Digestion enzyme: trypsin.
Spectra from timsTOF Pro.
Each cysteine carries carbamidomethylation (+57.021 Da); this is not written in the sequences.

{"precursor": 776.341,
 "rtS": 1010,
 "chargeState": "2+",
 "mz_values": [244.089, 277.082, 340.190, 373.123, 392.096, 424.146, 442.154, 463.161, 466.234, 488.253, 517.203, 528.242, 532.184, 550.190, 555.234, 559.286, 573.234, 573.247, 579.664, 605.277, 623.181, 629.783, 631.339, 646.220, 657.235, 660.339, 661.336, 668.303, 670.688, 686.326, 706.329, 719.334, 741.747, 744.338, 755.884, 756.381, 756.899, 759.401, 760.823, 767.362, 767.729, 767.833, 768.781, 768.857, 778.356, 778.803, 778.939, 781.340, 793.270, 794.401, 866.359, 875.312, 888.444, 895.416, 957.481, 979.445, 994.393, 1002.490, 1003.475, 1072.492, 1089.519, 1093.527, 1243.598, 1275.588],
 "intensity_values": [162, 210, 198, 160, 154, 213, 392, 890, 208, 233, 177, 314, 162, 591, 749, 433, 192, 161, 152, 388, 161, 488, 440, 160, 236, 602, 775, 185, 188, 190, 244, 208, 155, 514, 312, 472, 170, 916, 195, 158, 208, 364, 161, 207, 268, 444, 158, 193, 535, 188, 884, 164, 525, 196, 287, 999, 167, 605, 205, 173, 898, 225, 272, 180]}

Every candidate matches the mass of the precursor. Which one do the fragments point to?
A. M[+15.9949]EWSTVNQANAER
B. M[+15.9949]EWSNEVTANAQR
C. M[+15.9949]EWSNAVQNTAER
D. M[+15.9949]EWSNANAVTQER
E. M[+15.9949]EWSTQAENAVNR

Chosen: B (M[+15.9949]EWSNEVTANAQR). Ion matches (b and y): 6 for A, 12 for B, 7 for C, 7 for D and 6 for E.

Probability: 99%
Interpreted peaks: 759.40 -> y7, 1089.52 -> y10, 463.16 -> b3, 1002.49 -> y9, 660.34 -> y6, 550.19 -> b4, 793.27 -> b6, 888.44 -> y8, 744.34 -> p-CH4SO(2+), 629.78 -> y11-NH3(2+), 559.29 -> y5, 767.83 -> p-NH3(2+), 488.25 -> y4, 277.08 -> b2, 1275.59 -> y11, 1072.49 -> y10-NH3, 875.31 -> b7-NH3, 532.18 -> b4-H2O, 646.22 -> b5-H2O